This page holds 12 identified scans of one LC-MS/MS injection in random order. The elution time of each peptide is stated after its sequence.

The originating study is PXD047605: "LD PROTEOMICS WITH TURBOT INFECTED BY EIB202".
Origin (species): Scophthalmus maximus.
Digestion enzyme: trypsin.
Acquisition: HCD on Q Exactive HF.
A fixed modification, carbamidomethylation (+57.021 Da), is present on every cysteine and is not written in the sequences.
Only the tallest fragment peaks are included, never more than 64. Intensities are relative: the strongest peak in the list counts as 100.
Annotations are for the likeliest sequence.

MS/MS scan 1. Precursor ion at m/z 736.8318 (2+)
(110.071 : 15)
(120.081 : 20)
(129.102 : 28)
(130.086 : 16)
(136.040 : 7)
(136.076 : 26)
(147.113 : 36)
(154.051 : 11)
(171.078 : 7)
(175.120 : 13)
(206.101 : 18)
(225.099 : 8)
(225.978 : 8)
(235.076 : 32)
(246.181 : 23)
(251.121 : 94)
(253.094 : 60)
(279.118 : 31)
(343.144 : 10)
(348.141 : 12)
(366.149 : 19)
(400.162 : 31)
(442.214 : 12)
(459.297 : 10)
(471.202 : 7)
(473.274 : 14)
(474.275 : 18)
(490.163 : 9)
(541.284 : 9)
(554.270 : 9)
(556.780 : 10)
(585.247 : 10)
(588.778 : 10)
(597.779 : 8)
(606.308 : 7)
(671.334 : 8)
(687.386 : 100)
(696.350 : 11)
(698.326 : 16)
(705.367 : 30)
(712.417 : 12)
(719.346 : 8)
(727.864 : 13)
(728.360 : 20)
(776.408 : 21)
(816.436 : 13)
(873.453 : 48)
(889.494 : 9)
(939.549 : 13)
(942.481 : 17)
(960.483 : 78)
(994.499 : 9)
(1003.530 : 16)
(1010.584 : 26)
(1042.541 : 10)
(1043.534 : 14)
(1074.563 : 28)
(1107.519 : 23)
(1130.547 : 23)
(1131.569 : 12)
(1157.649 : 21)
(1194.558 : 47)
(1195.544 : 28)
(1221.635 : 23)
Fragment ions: 147.113 = y1, 246.181 = y2, 459.297 = y4, 687.386 = y6, 816.436 = y7, 873.453 = y8, 960.483 = y9, 1107.519 = y10, 554.270 = y10^2+, 1194.558 = y11, 597.779 = y11^2+, 279.118 = b2, 366.149 = b3, 129.102 = y1-18, 130.086 = y1-17, 942.481 = y9-18, 1130.547 = y11-64, 588.778 = y11-18^2+, 348.141 = b3-18, 251.121 = a2, 235.076 = internal-SM[Oxidation], 343.144 = internal-PMN, 442.214 = internal-PMNV, 541.284 = internal-PMNVV, 120.081 = Imm-F
Matches:
#1 MFSM[Oxidation]SGEPMNVVK (0.99)
Probable co-eluting peptide: DHFANLAVNAVM[Oxidation]R [z=2] - 175.120 = y1, 253.094 = b2, 400.162 = b3, 471.202 = b4, 585.247 = b5, 606.308 = y5, 698.326 = b6, 776.408 = y7, 889.494 = y8
Retention time: 29.7 min

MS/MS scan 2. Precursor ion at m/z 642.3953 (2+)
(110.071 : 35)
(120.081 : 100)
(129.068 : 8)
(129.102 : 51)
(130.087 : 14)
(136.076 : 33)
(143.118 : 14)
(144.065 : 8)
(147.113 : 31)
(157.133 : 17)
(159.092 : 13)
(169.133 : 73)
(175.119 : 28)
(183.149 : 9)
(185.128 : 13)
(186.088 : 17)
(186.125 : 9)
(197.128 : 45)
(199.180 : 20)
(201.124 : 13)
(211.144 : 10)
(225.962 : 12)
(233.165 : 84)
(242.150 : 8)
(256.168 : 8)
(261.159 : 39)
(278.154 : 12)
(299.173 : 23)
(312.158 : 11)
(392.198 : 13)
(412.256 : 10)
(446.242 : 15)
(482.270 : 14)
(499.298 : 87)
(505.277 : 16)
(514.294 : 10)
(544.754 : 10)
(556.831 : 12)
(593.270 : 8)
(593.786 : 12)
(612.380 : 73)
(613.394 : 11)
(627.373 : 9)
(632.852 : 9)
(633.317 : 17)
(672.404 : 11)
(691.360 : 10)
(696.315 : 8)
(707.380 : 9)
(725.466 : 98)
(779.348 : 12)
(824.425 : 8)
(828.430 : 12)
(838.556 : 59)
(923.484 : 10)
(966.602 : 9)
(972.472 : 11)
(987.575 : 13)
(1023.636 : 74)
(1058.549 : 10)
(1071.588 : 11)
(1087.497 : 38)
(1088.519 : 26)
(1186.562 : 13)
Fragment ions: 175.119 = y1, 499.298 = y4, 612.380 = y5, 725.466 = y6, 838.556 = y7, 966.602 = y8, 1023.636 = y9, 261.159 = b2, 446.242 = b4, 672.404 = b6, 482.270 = y4-17, 233.165 = a2, 169.133 = internal-PV-28, 183.149 = internal-IP-28, 186.088 = internal-GQ, 197.128 = internal-PV, 211.144 = internal-IP, 242.150 = internal-QL, 299.173 = internal-LGQ, 412.256 = internal-LGQL, 120.081 = Imm-F
Matches:
#1 FLGQLIIPVQR (0.99)
Retention time: 62.5 min

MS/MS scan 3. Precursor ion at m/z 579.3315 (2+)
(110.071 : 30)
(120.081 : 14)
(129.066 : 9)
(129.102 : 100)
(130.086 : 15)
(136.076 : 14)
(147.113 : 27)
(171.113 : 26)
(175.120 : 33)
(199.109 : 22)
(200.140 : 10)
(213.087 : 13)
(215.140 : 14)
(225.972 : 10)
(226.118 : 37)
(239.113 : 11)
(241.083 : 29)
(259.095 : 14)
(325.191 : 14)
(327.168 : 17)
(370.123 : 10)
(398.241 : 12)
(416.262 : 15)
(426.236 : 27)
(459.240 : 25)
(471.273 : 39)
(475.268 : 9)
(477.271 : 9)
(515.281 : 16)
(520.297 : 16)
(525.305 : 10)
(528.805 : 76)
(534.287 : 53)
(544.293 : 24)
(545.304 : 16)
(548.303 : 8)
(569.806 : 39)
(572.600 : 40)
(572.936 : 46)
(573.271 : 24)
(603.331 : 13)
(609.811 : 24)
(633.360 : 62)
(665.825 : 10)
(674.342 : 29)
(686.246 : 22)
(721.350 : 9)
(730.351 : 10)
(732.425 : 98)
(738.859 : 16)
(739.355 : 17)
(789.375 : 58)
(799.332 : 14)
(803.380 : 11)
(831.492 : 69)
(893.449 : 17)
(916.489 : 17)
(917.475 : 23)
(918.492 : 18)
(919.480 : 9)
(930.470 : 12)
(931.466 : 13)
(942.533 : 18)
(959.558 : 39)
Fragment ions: 147.113 = y1, 477.271 = y5, 534.287 = y6, 633.360 = y7, 732.425 = y8, 831.492 = y9, 959.558 = y10, 528.805 = y11^2+, 199.109 = b2, 327.168 = b3, 426.236 = b4, 525.305 = b5, 129.102 = y1-18, 130.086 = y1-17, 942.533 = y10-17, 471.273 = y10-18^2+, 520.297 = y11-17^2+, 171.113 = a2, 398.241 = a4, 325.191 = internal-PQV
Matches:
#1 TPQVVVGSSGVK (0.99)
Retention time: 15.4 min

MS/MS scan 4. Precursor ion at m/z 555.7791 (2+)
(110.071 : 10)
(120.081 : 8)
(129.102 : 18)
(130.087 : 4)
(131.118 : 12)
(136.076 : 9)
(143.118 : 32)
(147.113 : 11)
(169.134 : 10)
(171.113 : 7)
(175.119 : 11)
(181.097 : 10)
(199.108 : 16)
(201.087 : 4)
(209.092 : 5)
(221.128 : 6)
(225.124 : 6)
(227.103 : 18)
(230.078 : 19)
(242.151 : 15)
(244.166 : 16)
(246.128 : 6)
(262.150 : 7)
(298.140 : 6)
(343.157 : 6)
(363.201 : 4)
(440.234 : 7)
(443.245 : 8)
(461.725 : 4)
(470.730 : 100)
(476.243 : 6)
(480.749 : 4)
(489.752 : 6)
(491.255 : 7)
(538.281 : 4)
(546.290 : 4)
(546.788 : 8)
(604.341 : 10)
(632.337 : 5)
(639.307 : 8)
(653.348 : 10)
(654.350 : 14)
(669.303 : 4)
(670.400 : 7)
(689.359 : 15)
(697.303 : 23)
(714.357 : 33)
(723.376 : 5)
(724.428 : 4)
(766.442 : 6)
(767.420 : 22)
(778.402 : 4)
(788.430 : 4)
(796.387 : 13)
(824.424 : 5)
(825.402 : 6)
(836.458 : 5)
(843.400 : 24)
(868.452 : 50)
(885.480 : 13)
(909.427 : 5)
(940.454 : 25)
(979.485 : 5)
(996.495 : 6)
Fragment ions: 147.113 = y1, 244.166 = y2, 714.357 = y6, 843.400 = y7, 940.454 = y8, 470.730 = y8^2+, 171.113 = b2, 129.102 = y1-18, 130.087 = y1-17, 461.725 = y8-18^2+, 143.118 = a2, 110.071 = Imm-H, 120.081 = Imm-F
Matches:
#1 GLPEGFEHPK (0.90)
Retention time: 15.0 min

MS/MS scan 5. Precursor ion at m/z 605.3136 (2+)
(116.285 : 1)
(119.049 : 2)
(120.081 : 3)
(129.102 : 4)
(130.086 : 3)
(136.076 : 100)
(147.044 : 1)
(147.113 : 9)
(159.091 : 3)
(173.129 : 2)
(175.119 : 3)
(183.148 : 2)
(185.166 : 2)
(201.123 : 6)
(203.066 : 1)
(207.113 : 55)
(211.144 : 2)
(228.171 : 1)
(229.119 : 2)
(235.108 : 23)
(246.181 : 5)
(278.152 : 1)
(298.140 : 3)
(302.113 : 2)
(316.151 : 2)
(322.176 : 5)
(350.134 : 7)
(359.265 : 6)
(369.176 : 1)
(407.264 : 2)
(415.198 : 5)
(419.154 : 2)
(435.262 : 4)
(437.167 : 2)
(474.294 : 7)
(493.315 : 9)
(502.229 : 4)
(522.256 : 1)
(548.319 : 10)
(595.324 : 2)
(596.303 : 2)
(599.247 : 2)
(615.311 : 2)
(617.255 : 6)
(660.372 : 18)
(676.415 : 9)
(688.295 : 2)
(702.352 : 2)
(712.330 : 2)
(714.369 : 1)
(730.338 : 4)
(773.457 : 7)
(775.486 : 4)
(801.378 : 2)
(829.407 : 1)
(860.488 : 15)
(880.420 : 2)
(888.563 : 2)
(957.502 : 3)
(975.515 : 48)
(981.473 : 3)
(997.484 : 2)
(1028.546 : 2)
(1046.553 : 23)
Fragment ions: 147.113 = y1, 246.181 = y2, 359.265 = y3, 474.294 = y4, 660.372 = y5, 773.457 = y6, 860.488 = y7, 975.515 = y8, 1046.553 = y9, 235.108 = b2, 350.134 = b3, 437.167 = b4, 129.102 = y1-18, 130.086 = y1-17, 228.171 = y2-18, 322.176 = y5-17^2+, 957.502 = y8-18, 1028.546 = y9-18, 419.154 = b4-18, 207.113 = a2, 596.303 = prec-18^2+, 173.129 = internal-SL-28, 201.123 = internal-SL, 203.066 = internal-DS, 229.119 = internal-DI, 298.140 = internal-DSL-18, 302.113 = internal-WD, 316.151 = internal-DSL, 415.198 = internal-LWD, 502.229 = internal-DSLW, 136.076 = Imm-Y, 159.091 = Imm-W
Matches:
#1 YADSLWDIVK (0.99)
Retention time: 59.5 min

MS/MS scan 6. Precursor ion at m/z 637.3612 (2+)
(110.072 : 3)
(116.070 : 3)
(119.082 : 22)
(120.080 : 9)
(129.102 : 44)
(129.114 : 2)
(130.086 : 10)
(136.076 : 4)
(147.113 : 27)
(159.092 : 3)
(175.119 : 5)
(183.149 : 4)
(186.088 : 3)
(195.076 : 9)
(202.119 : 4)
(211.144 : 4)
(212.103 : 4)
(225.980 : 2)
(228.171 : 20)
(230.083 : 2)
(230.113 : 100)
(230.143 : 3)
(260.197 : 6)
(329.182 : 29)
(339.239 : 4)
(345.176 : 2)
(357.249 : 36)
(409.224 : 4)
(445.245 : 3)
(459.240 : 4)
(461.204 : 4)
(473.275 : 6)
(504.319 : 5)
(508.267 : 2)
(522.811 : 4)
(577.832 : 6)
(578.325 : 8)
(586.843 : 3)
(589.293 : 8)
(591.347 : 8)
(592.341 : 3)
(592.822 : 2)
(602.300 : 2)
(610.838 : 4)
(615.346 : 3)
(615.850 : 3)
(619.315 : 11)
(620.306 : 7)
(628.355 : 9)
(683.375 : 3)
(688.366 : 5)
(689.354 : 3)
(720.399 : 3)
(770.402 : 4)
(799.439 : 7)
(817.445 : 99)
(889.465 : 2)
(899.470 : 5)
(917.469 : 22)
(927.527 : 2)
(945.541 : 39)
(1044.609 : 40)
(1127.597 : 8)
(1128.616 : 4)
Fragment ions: 147.113 = y1, 260.197 = y2, 357.249 = y3, 504.319 = y4, 591.347 = y5, 720.399 = y6, 817.445 = y7, 409.224 = y7^2+, 945.541 = y8, 473.275 = y8^2+, 1044.609 = y9, 522.811 = y9^2+, 586.843 = y10^2+, 230.113 = b2, 329.182 = b3, 683.375 = b6, 770.402 = b7, 917.469 = b8, 459.240 = b8^2+, 1127.597 = b10, 129.102 = y1-18, 130.086 = y1-17, 339.239 = y3-18, 799.439 = y7-18, 927.527 = y8-18, 577.832 = y10-18^2+, 578.325 = y10-17^2+, 212.103 = b2-18, 899.470 = b8-18, 202.119 = a2, 628.355 = prec-18^2+, 183.149 = internal-PL-28, 211.144 = internal-PL, 228.171 = internal-VK, 445.245 = internal-SFPL, 461.204 = internal-PESF, 120.080 = Imm-F
Matches:
#1 TQVKPESFPLK (0.99)
Retention time: 19.2 min

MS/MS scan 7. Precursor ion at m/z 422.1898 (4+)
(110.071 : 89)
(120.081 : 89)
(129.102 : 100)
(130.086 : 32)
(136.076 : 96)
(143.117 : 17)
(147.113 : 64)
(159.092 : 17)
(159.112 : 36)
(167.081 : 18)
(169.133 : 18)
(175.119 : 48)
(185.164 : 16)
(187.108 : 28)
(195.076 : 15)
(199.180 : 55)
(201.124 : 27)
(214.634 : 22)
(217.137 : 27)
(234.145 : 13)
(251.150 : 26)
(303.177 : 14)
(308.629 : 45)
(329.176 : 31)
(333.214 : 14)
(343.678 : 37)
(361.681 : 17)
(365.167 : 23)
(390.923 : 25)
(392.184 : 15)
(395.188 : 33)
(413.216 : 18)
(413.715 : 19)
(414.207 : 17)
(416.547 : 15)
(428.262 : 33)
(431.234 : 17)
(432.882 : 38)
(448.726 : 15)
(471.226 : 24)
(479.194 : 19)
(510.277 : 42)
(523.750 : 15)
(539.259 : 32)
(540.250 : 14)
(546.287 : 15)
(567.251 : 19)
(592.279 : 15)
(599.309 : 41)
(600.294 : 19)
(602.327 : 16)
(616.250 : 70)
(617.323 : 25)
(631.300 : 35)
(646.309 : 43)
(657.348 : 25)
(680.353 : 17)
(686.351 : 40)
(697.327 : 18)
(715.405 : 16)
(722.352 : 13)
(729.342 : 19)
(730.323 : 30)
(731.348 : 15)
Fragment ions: 147.113 = y1, 234.145 = y2, 333.214 = y3, 599.309 = y5, 686.351 = y6, 343.678 = y6^2+, 523.750 = y9^2+, 592.279 = y10^2+, 395.188 = y10^3+, 432.882 = y11^3+, 471.226 = y12^3+, 129.102 = y1-18, 130.086 = y1-17, 697.327 = y12-18^2+, 110.071 = Imm-H
Matches:
#1 NCDIHSCISEHVSK (0.99)
Retention time: 8.3 min

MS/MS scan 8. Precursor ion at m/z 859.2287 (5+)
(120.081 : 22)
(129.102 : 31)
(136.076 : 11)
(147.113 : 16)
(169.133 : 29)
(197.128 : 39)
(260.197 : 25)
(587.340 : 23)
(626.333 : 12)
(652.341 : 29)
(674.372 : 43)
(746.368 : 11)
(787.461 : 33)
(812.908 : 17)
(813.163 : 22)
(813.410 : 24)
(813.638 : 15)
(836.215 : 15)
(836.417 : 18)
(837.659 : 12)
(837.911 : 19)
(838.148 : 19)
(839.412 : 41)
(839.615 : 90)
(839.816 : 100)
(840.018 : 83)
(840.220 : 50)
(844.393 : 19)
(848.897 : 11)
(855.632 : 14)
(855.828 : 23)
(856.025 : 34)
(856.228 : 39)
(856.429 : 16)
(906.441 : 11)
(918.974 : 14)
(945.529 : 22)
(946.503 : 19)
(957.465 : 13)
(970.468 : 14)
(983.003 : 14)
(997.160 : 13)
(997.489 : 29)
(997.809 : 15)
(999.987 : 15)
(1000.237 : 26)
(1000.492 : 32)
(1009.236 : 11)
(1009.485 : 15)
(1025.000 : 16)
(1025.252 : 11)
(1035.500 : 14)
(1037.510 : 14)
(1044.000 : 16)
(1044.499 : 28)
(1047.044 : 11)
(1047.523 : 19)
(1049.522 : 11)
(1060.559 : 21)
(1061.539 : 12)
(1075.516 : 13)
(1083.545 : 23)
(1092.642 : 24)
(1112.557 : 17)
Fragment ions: 147.113 = y1, 260.197 = y2, 587.340 = y5, 674.372 = y6, 787.461 = y7, 945.529 = y9, 1060.559 = y10, 652.341 = y12^2+, 848.897 = y15^2+, 970.468 = y17^2+, 1044.000 = y18^2+, 1083.545 = y28^3+, 1112.557 = y29^3+, 839.412 = y37^5+, 197.128 = b2, 844.393 = b8, 957.465 = b9, 1044.499 = b10, 918.974 = b17^2+, 983.003 = b18^2+, 1047.044 = b19^2+, 997.160 = b26^3+, 1035.500 = b27^3+, 129.102 = y1-18, 169.133 = a2, 855.632 = prec-18^5+, 855.828 = prec-17^5+, 120.081 = Imm-F, 136.076 = Imm-Y, 839.615 = y37^5+ M+1, 839.816 = y37^5+ M+2, 840.018 = y37^5+ M+3, 856.025 = prec-17^5+ M+1, 856.228 = prec-17^5+ M+2, 856.429 = prec-17^5+ M+3, 997.489 = b26^3+ M+1
Matches:
#1 VPVGCTTELSPLGHQFLQQLFDKYDDDKDSALSPTELK (0.99)
Retention time: 74.5 min

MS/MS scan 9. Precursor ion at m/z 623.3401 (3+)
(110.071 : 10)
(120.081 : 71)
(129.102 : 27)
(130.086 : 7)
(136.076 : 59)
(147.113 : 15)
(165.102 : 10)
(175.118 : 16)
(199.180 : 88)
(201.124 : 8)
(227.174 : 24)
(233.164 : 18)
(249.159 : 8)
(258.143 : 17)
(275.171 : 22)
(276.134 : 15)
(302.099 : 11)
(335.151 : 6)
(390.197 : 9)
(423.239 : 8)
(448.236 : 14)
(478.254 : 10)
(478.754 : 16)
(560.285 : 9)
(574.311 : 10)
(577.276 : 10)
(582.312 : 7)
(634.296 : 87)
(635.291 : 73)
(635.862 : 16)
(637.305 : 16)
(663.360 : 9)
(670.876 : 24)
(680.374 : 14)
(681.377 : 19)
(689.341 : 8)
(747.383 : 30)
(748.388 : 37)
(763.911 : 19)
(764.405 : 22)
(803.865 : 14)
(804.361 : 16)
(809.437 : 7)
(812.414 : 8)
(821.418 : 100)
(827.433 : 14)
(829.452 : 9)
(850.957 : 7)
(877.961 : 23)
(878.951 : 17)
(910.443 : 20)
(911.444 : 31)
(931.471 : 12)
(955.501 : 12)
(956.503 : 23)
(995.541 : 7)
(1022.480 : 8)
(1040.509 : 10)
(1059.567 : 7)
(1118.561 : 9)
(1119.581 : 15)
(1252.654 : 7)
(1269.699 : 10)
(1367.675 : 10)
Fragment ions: 147.113 = y1, 275.171 = y2, 390.197 = y3, 689.341 = y6, 931.471 = y8, 1059.567 = y9, 1269.699 = y11, 670.876 = y12^2+, 763.911 = y14^2+, 821.418 = y15^2+, 877.961 = y16^2+, 227.174 = b2, 809.437 = b8, 129.102 = y1-18, 130.086 = y1-17, 258.143 = y2-17, 812.414 = y15-18^2+, 199.180 = a2, 302.099 = internal-DGE
Matches:
#1 LLDGEAPLKLEDAIDQK (0.99)
Probable co-eluting peptide: KHDVTVFQYIGELCR [z=3] - 175.118 = y1, 335.151 = y2, 448.236 = y3, 577.276 = y4, 634.296 = y5, 680.374 = b6, 747.383 = y6, 827.433 = b7, 910.443 = y7, 955.501 = b8, 1118.561 = b9
Retention time: 49.1 min

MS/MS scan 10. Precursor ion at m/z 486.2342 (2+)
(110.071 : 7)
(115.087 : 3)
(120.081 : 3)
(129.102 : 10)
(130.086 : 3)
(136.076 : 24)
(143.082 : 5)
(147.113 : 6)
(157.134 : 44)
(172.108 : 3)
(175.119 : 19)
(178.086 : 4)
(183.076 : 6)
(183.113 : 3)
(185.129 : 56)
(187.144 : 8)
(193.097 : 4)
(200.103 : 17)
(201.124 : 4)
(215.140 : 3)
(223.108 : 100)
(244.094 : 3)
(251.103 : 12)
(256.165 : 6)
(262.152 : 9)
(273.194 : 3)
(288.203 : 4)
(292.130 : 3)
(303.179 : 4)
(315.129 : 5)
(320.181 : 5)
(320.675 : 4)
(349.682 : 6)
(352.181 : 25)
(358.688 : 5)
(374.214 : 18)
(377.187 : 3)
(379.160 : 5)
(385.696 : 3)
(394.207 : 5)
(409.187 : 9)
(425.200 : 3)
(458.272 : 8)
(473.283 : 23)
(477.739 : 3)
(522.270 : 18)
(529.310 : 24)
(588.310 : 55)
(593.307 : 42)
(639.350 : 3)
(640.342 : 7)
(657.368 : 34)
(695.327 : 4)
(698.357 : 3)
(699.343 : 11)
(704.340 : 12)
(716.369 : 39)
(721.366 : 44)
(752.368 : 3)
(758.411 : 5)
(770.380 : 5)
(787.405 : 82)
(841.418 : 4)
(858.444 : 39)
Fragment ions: 175.119 = y1, 262.152 = y2, 409.187 = y3, 522.270 = y4, 593.307 = y5, 721.366 = y6, 251.103 = b2, 379.160 = b3, 458.272 = y4-64, 529.310 = y5-64, 657.368 = y6-64, 704.340 = y6-17, 352.181 = y6-18^2+, 223.108 = a2, 136.076 = Imm-Y
Matches:
#1 SYQALM[Oxidation]SR (0.99)
Retention time: 7.6 min

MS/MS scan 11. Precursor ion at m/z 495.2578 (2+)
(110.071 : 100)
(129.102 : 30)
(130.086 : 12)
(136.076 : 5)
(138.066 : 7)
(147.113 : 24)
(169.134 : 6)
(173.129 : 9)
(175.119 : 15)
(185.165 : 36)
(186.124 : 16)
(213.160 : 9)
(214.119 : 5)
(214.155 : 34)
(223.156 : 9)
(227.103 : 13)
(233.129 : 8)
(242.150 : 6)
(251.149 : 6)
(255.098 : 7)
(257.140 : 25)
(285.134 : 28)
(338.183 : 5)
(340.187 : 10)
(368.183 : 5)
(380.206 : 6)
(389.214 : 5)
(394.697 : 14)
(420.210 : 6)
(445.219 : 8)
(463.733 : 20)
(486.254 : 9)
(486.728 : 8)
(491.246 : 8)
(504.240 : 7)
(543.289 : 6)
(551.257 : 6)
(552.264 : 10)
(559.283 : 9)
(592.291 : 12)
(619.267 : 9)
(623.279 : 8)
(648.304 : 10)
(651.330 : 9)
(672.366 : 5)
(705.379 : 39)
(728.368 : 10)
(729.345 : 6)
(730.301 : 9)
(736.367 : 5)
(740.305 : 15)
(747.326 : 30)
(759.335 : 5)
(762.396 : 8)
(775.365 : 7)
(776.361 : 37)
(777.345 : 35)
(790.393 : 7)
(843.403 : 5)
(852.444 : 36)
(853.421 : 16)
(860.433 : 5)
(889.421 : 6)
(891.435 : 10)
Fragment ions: 147.113 = y1, 420.210 = y4, 491.246 = y5, 592.291 = y6, 705.379 = y7, 852.444 = y8, 285.134 = b2, 843.403 = b8, 129.102 = y1-18, 130.086 = y1-17, 380.206 = b3-18, 257.140 = a2, 486.254 = prec-18^2+, 110.071 = Imm-H
Matches:
#1 HFLTASGEK (0.99)
Retention time: 7.3 min

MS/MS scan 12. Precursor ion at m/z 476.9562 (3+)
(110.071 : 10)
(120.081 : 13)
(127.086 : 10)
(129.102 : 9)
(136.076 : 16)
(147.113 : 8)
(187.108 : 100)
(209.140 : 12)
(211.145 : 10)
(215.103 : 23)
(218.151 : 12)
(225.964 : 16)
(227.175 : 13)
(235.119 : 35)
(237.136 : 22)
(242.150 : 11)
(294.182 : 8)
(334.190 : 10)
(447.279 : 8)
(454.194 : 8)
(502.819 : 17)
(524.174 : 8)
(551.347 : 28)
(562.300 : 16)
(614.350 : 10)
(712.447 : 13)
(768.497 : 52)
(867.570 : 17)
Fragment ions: 147.113 = y1, 218.151 = y2, 768.497 = y7, 867.570 = y8, 502.819 = y9^2+, 551.347 = y10^2+, 215.103 = b2, 562.300 = b5, 129.102 = y1-18, 187.108 = a2, 209.140 = internal-HV-28, 211.145 = internal-LP, 227.175 = internal-II, 235.119 = internal-PH, 237.136 = internal-HV, 334.190 = internal-PHV, 110.071 = Imm-H
Matches:
#1 DVLPHVPLNIIAK (0.99)
Retention time: 60.8 min